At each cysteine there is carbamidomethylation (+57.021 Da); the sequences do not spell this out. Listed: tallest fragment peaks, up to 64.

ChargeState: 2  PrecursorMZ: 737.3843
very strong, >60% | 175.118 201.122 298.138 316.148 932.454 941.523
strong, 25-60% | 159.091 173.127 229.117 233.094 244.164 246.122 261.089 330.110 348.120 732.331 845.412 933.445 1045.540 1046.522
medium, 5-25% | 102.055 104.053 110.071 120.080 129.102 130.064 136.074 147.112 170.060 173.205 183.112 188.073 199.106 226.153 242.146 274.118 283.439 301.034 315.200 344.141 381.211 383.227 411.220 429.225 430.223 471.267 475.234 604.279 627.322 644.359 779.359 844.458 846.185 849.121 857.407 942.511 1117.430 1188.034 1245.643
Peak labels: 175.118: y1 +R; 475.234: y3 +YH; 604.279: y4 +E; 732.331: y5 +Q; 845.412: y6 +L; 932.454: y7 +S; 1045.540: y8 +L; 1245.643: y10 +SI; 229.117: b2 +DL; 316.148: b3 +S; 429.225: b4 +I; 298.138: b3-H2O; 411.220: b4-H2O; 201.122: a2; 242.146: int(LQ); 102.055: imm E; 110.071: imm H; 136.074: imm Y
Possible peptides:
1. DLSILSLQEYHR (0.99)
PTMs: none
Molecular formula: C65H104N18O21
Monoisotopic mass: 1472.7623 Da
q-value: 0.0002
Source protein: Carbamoyl phosphate synthase large chain (carB, A0A0K2GFT3)
Species: Nitrospira moscoviensis
Stretches of unproven order: D1-L2, Y10-H11
Looks chimeric with: MESWPTVTLDAPK, 2+, precursor 737.86. Ions: 147.112: y1; 244.164: y2; 261.089: b2; 315.200: y3; 348.120: b3; 430.223: y4; 644.359: y6; 941.523: y9

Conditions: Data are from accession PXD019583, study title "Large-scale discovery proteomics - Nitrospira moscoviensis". The material is from Nitrospira moscoviensis. The sample: run type: fraction series; strain: M-1; genome: NZ_CP011801.1; material: cells; medium: NOB mineral salts medium with nitrite; setting: membrane bioreactor, steady state; extract: soluble protein fraction, high pH reversed-phase fractionated; fraction: high pH fraction 5. Proteins were cut into peptides with trypsin. Acquired on Q Exactive.